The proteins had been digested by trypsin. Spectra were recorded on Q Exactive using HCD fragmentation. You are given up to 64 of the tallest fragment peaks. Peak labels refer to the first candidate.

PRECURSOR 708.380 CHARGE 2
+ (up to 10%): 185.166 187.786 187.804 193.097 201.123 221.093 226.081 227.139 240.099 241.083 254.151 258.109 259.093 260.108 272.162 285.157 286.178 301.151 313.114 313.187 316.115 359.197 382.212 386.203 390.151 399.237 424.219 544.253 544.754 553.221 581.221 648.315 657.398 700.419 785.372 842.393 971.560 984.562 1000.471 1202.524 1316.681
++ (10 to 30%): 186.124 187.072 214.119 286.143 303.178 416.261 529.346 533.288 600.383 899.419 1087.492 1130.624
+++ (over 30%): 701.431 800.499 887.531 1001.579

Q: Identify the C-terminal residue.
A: R (arginine).

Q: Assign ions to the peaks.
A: 303.18 is y2 +QR, 416.26 is y3 +I, 529.35 is y4 +I, 600.38 is y5 +A, 701.43 is y6 +T, 800.50 is y7 +V, 887.53 is y8 +S, 1001.58 is y9 +N, 1130.62 is y10 +E, 1316.68 is y12 +GE, 286.14 is b3 +VGE, 399.24 is y3-NH3, 187.07 is int GE, 201.12 is int VT, 241.08 is int EE-H2O, 259.09 is int EE, 286.18 is int TAI, 301.15 is int NSV, 316.12 is int GEE

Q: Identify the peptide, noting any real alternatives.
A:
1) VGEENSVTAIIQR (0.99)
Apparently also in the isolation window: TAVNVIGYTDSTGGHDLNMR (3+), giving 272.16 is b3, 386.20 is b4, 533.29 is y4, 648.32 is y5, 785.37 is y6, 842.39 is y7, 899.42 is y8, 1087.49 is y10, 1202.52 is y11